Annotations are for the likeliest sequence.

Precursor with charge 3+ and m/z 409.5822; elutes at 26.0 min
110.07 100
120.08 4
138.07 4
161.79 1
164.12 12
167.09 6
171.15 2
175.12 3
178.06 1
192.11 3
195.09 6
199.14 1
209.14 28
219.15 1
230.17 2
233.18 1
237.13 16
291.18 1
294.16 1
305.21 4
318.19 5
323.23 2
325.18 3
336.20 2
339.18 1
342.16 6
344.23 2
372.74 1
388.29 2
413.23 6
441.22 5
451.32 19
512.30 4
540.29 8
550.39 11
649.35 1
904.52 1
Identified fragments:
451.32 → y1
550.39 → y2
344.23 → y3^2+
372.74 → y4^2+
237.13 → b2
336.20 → b3
540.29 → b5
339.18 → b6^2+
318.19 → b3-H2O
209.14 → a2
512.30 → a5
167.09 → int(GH-CO)
171.15 → int(VV-CO)
195.09 → int(GH)
199.14 → int(VV)
294.16 → int(GHV)
342.16 → int(FGH)
441.22 → int(VFGH)
110.07 → imm(H)
120.08 → imm(F)
305.21 → cleaved tag
Possible peptides: {"HVVFGHVK[TMTpro]": "99%"}
Modifications: a TMTpro tag on K8
Calculated mass: 1225.7256 Da
Backbone bonds with an ion: 6 of 7
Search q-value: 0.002
Protein's organism: Homo sapiens
Neutral mass: 1225.725 Da
Residues the ladder does not order: H1-V2

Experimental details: Species of origin: Homo sapiens. Conditions of this sample: strain: PC3; fraction: 12. Cleaved with trypsin. Fragment spectra were generated by HCD and measured on Q Exactive.